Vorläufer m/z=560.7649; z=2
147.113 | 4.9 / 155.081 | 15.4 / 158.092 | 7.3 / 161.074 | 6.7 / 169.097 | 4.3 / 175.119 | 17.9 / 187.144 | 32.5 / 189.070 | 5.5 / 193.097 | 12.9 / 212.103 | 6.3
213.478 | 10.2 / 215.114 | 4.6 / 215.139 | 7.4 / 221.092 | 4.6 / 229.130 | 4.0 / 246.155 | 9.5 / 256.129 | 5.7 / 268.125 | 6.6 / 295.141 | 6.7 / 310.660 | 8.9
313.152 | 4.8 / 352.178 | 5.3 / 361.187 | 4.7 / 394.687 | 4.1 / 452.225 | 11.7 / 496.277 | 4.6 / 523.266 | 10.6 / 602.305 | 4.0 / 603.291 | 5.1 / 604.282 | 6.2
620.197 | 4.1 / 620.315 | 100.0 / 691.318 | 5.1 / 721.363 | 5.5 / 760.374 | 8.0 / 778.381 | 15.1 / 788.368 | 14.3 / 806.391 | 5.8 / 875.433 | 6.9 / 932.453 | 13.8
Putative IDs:
1) GMGPGTPAGYGR	99%
Chemical formula: C47H73N15O15S
Calculated mass: 1119.5131 Da
Intensity explained: 69%
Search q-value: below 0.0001
Species: Homo sapiens
Order taken from the database: G1-M2, G9-G11
Annotated peaks: 155.08 internal GP, 158.09 y1-NH3, 161.07 a2, 169.10 internal PA, 175.12 y1, 189.07 b2, 193.10 internal GY-CO, 212.10 internal GPG, 215.11 y2-NH3, 221.09 internal GY, 256.13 internal PGT, 310.66 y6²⁺, 313.15 internal GPGT, 352.18 y7-H2O²⁺, 361.19 y7²⁺, 452.23 y4, 523.27 y5, 603.29 y6-NH3, 620.32 y6, 721.36 y7, 760.37 y8-H2O, 778.38 y8, 875.43 y9, 932.45 y10

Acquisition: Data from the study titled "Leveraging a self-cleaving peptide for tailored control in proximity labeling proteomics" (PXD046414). Species sampled: Homo sapiens. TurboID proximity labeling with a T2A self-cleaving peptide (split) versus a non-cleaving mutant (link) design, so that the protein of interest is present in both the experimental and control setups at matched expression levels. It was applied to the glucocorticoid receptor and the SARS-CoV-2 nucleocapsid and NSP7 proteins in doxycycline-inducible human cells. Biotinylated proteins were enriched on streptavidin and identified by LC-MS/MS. Sample details: material: cells; extract: streptavidin pull-down of biotinylated proteins. Protease for the digest: trypsin. Data acquired on Q Exactive HF. Fragment peaks have been charge-reduced to 1+ wherever their charge could be determined.